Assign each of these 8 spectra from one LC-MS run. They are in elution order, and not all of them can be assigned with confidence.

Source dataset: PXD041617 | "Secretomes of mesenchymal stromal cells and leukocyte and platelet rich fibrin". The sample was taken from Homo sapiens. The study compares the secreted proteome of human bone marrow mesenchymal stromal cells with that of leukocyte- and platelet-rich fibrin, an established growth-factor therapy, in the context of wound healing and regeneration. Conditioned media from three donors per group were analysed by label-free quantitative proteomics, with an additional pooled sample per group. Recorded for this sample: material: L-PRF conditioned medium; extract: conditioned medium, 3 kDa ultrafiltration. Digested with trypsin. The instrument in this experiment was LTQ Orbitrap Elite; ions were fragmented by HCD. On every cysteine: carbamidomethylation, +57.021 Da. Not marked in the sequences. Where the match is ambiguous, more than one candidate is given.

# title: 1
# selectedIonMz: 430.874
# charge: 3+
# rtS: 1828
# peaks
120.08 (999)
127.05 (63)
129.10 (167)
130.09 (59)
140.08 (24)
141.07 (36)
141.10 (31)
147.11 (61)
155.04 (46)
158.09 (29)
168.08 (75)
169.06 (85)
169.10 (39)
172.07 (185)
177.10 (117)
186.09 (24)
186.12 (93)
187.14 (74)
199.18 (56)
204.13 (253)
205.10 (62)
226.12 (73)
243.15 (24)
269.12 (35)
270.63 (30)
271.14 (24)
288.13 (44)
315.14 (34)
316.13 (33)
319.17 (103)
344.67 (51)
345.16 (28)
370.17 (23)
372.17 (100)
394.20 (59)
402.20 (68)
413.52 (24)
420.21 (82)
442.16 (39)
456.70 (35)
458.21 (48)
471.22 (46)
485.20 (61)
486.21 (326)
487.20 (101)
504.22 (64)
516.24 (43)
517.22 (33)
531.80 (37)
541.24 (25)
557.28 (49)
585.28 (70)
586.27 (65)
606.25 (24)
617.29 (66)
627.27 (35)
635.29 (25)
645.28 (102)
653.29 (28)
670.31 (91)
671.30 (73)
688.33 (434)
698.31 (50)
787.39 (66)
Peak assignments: no assignments
Best match: unassigned
Observed mass: 1289.600 Da

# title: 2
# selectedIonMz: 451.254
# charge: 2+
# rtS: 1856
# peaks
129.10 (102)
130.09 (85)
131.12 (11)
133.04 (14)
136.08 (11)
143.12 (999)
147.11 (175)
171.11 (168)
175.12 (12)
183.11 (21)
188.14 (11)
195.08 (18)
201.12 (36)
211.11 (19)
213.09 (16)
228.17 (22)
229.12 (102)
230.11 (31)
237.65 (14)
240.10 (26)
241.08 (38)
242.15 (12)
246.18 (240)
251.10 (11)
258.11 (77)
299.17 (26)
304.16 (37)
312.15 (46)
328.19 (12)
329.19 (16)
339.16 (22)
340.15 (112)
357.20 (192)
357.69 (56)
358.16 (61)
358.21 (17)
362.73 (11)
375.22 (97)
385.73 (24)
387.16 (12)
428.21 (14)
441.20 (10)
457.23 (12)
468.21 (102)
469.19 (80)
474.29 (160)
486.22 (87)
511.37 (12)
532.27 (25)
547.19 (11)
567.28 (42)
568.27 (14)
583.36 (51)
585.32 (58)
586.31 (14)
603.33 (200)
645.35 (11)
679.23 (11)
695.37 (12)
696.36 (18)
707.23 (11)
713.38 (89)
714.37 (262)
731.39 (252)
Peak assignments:
y1 +K	147.11
y2 +V	246.18
y3 +E	375.22
y4 +V	474.29
y4++	237.65
y5 +E	603.33
y6 +Q	731.39
b2 +GL	171.11
b3 +Q	299.17
b4 +E	428.21
y1-H2O	129.10
y1-NH3	130.09
y2-H2O	228.17
y5-NH3	586.31
y6-H2O	713.38
y6-NH3	714.37
a2	143.12
int EV-CO	201.12
int EV-H2O	211.11
int EV	229.12
int QE-CO	230.11
int QE-H2O	240.10
int LQ	242.15
int QE	258.11
int VEV	328.19
int EVE-H2O	340.15
int EVE	358.16
int EVEV	457.23
int QEVE	486.22
Best match: GLQEVEVK, near certain
PTMs: none
Calculated mass: 900.4916 Da
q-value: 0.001
Observed mass: 900.493 Da

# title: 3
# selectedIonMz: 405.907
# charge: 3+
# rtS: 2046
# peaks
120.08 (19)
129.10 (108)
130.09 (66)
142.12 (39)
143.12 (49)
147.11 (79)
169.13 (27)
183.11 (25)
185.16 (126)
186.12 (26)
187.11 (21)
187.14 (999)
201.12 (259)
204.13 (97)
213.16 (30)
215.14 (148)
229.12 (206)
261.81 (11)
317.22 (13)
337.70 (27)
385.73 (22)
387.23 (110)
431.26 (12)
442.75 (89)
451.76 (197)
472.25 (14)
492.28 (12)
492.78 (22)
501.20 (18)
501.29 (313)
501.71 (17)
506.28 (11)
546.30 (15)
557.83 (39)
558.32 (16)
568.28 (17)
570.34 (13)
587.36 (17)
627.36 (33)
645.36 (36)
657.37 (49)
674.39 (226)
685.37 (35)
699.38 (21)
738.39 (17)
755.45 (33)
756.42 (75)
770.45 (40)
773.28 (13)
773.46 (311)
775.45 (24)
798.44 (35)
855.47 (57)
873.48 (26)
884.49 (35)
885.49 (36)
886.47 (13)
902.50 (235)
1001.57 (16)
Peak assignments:
y1 +K	147.11
y2 +G	204.13
y3 +L	317.22
y4 +N	431.26
y5 +R	587.36
y6 +S	674.39
y6++	337.70
y7 +V	773.46
y7++	387.23
y8 +E	902.50
y8++	451.76
y9 +V	1001.57
y9++	501.29
y10++ +L	557.83
b2 +TL	215.14
y1-H2O	129.10
y1-NH3	130.09
y2-H2O	186.12
y2-NH3	187.11
y5-NH3	570.34
y6-NH3	657.37
y7-H2O	755.45
y8-H2O	884.49
y8-H2O++	442.75
y9-NH3++	492.78
a2	187.14
int LV-CO	185.16
int VE-CO	201.12
int LV	213.16
int VE	229.12
int EVSR	472.25
Best match: TLVEVSRNLGK, near certain
PTMs: none
Calculated mass: 1214.6983 Da
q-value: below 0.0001
Observed mass: 1214.699 Da

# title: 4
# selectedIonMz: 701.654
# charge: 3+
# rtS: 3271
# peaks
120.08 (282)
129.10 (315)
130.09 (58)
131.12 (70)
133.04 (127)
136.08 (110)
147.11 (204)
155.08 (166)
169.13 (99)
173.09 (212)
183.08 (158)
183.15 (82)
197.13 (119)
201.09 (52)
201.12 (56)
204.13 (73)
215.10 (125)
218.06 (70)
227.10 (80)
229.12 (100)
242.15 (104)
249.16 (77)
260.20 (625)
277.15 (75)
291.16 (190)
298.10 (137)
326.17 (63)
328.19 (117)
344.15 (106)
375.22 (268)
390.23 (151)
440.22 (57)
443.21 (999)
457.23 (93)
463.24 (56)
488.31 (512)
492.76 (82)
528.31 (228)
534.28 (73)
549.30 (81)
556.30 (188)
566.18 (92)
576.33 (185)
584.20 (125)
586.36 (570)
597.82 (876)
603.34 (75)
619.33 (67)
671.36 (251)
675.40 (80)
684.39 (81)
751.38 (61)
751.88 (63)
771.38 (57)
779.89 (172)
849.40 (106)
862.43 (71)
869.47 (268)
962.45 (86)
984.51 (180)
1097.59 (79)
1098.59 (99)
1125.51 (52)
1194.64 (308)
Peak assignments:
y1 +K	147.11
y3 +CR	463.24
y4 +L	576.33
y5 +V	675.40
y7 +GH	869.47
y8 +D	984.51
y8++	492.76
y9 +L	1097.59
y9++	549.30
y10 +P	1194.64
y10++	597.82
y11++ +F	671.36
y12++ +C	751.38
y13++ +G	779.89
b2 +EA	201.09
y1-H2O	129.10
y1-NH3	130.09
y13-NH3++	771.38
b2-H2O	183.08
b3-H2O	298.10
b6-H2O	584.20
a2	173.09
int PLD	326.17
int PLDGHV	619.33
F immonium	120.08
C(cam) immonium	133.04
y12++ isotope	751.88
y9 isotope	1098.59
Best match: EADDNGCFPLDGHVLCRK, near certain
PTMs: only the fixed ones
Calculated mass: 2101.9310 Da
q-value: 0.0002
Observed mass: 2101.940 Da

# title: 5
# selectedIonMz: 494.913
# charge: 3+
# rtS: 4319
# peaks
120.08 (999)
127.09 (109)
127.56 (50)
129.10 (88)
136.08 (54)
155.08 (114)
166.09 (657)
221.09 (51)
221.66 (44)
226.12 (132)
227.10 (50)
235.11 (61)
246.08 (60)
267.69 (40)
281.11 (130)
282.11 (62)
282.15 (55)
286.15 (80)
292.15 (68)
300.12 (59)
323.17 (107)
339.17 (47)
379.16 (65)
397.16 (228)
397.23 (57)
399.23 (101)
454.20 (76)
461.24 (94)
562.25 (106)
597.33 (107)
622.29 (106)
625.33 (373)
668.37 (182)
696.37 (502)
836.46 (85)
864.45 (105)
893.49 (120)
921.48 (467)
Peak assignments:
y1 +F	166.09
y2 +D	281.11
y5 +PPS	562.25
b2 +ER	286.15
b3 +I	399.23
b5 +PE	625.33
b6 +A	696.37
b8 +PA	864.45
b9 +G	921.48
b9++	461.24
a5	597.33
a6	668.37
a8	836.46
int GP-CO	127.09
int GP	155.08
int PAG	226.12
int PE	227.10
int PPS	282.15
int PSD	300.12
int PAGP	323.17
int GPPS	339.17
F immonium	120.08
Best match: ERIPEAPAGPPSDF, near certain
PTMs: none
Calculated mass: 1481.7151 Da
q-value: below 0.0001
Observed mass: 1481.717 Da

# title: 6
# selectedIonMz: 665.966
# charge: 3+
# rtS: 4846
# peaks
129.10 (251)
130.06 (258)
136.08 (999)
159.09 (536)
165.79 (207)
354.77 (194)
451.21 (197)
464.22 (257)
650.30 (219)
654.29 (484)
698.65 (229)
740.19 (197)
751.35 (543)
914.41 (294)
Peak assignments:
y4	464.22
y5 +W	650.30
y6 +T	751.35
y7 +Y	914.41
b5	654.29
y1-H2O	129.10
Y immonium	136.08
W immonium	159.09
Best match: NGRYYWGGQYTWDMAK, very likely
PTMs: none
Calculated mass: 1994.8734 Da
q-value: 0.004
Observed mass: 1994.876 Da

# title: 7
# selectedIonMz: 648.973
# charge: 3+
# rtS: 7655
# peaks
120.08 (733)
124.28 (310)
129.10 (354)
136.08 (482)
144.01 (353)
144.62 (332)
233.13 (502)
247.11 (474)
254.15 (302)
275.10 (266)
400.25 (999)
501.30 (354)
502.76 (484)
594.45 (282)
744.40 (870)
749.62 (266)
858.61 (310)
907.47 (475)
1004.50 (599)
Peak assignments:
y4	400.25
y5 +T	501.30
y7 +GW	744.40
y8 +Y	907.47
y9 +P	1004.50
y9++	502.76
y1-H2O	129.10
b2-H2O	275.10
int PGV	254.15
F immonium	120.08
Y immonium	136.08
Best match: EYEDGFSLPYGWTPGVK, very likely
PTMs: none
Calculated mass: 1943.8941 Da
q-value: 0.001
Observed mass: 1943.897 Da

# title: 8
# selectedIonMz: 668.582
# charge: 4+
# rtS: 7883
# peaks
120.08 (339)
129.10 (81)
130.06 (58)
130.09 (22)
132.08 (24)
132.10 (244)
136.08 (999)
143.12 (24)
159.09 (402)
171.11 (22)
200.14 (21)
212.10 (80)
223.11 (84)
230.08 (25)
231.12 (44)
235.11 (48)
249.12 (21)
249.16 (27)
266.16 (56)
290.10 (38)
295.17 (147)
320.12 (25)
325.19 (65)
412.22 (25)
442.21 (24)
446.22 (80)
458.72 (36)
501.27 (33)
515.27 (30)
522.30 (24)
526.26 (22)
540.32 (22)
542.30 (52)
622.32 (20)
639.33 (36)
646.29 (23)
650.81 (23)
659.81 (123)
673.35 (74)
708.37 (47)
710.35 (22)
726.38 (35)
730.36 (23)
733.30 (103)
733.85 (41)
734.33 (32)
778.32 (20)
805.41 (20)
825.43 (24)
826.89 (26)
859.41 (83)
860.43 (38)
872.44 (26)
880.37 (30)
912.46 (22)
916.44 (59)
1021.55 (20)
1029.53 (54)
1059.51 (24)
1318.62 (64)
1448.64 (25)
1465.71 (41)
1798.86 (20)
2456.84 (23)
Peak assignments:
y1 +I	132.10
y2 +Y	295.17
b2 +KH	266.16
b4 +YL	542.30
b5 +M	673.35
b6 +W	859.41
b7 +G	916.44
b7++	458.72
b8 +L	1029.53
b8++	515.27
b11 +SSD	1318.62
b11++	659.81
b12 +F	1465.71
b11-H2O++	650.81
b12-NH3	1448.64
int GL-CO	143.12
int GL	171.11
int PN	212.10
int SSD	290.10
int PNL	325.19
int GEKP	412.22
F immonium	120.08
Y immonium	136.08
W immonium	159.09
Best match: KHYLMWGLSSDFWGEKPNLSYI, very likely
PTMs: none
Calculated mass: 2670.2941 Da
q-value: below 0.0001
Observed mass: 2670.299 Da